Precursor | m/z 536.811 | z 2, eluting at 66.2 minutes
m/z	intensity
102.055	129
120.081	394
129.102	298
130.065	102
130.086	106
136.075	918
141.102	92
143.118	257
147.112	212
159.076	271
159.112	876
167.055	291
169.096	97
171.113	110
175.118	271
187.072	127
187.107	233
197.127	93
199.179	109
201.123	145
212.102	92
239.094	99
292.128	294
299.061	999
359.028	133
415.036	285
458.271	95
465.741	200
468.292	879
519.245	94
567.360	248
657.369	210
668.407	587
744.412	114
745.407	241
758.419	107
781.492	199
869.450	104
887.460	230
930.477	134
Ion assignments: 175.118 -> y1; 468.292 -> y4; 567.360 -> y5; 668.407 -> y6; 781.492 -> y7; 292.128 -> b3; 136.075 -> Imm-Y
Interpretation: AGYLTVPPVR
Probability: 0.99
Lower-ranked matches: none in contention
Mods: none
Chemical formula: C50H81N13O13
Bond coverage: 5 of 9
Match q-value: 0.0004
Neutral mass: 1071.607 Da
Order not fixed by the main ion series: A1-Y3, P7-V9

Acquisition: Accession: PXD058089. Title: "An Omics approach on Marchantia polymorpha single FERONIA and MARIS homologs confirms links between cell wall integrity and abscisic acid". The sample was obtained from Marchantia polymorpha. Sample details: run type: fraction series; material: thallus with rhizoids; pooled conditions: Tak-1, Tak-2, Mpfer-1, Mpmri-1; extract: strong cation exchange fractionation; fraction: SCX fraction 7. Protease used: trypsin. Instrument used: Q Exactive Plus. Fragmentation used: HCD.